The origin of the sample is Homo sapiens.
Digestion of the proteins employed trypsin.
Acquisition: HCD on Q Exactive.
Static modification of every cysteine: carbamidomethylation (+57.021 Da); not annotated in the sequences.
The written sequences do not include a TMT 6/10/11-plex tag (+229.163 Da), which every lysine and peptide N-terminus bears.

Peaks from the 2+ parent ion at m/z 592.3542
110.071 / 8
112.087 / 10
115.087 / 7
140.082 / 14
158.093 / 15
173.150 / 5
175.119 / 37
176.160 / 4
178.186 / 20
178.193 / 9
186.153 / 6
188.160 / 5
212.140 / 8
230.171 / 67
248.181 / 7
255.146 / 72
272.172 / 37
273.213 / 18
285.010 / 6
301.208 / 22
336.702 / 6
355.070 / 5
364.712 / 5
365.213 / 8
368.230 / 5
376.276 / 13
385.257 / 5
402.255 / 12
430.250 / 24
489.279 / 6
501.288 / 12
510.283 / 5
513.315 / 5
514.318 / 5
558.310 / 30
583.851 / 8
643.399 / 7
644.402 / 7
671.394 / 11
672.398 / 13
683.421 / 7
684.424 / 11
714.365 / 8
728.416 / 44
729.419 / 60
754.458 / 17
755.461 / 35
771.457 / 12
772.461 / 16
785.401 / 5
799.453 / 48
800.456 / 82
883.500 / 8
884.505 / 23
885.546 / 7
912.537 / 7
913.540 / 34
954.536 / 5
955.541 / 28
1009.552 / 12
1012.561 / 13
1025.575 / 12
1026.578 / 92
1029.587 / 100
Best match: AEAGLGALPR
Certainty: confident
Formula: C49[13C]4H91N14[15N]O15
Calculated monoisotopic mass: 1182.6924 Da
Error: +1.3 ppm
Explained intensity: 42%
Bonds covered: 9 of 9
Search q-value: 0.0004
From protein: Peroxisomal membrane protein 2 (PXMP2, Q9NR77)
Neutral mass: 1182.694 Da
Order not shown by the fragments: none
Peak annotations:
110.071 / 8 <?>
112.087 / 10 <imm R-NH3>
115.087 / 7 <?>
140.082 / 14 <?>
158.093 / 15 <y1-NH3+>
173.150 / 5 <?>
175.119 / 37 <y1+>
176.160 / 4 <?>
178.186 / 20 <?>
178.193 / 9 <?>
186.153 / 6 <?>
188.160 / 5 <?>
212.140 / 8 <?>
230.171 / 67 <intact tag>
248.181 / 7 <?>
255.146 / 72 <y2-NH3+>
272.172 / 37 <y2+>
273.213 / 18 <a1+>
285.010 / 6 <?>
301.208 / 22 <b1+>
336.702 / 6 <?>
355.070 / 5 <?>
364.712 / 5 <?>
365.213 / 8 <?>
368.230 / 5 <y3-NH3+>
376.276 / 13 <?>
385.257 / 5 <y3+>
402.255 / 12 <a2+>
430.250 / 24 <b2+>
489.279 / 6 <?>
501.288 / 12 <b3+>
510.283 / 5 <?>
513.315 / 5 <y5+>
514.318 / 5 <?>
558.310 / 30 <b4+>
583.851 / 8 <?>
643.399 / 7 <a5+>
644.402 / 7 <?>
671.394 / 11 <b5+>
672.398 / 13 <?>
683.421 / 7 <y7+>
684.424 / 11 <?>
714.365 / 8 <?>
728.416 / 44 <b6+>
729.419 / 60 <?>
754.458 / 17 <y8+>
755.461 / 35 <?>
771.457 / 12 <a7+>
772.461 / 16 <?>
785.401 / 5 <?>
799.453 / 48 <b7+>
800.456 / 82 <?>
883.500 / 8 <y9+>
884.505 / 23 <?>
885.546 / 7 <?>
912.537 / 7 <b8+>
913.540 / 34 <?>
954.536 / 5 <?>
955.541 / 28 <?>
1009.552 / 12 <?>
1012.561 / 13 <?>
1025.575 / 12 <?>
1026.578 / 92 <?>
1029.587 / 100 <?>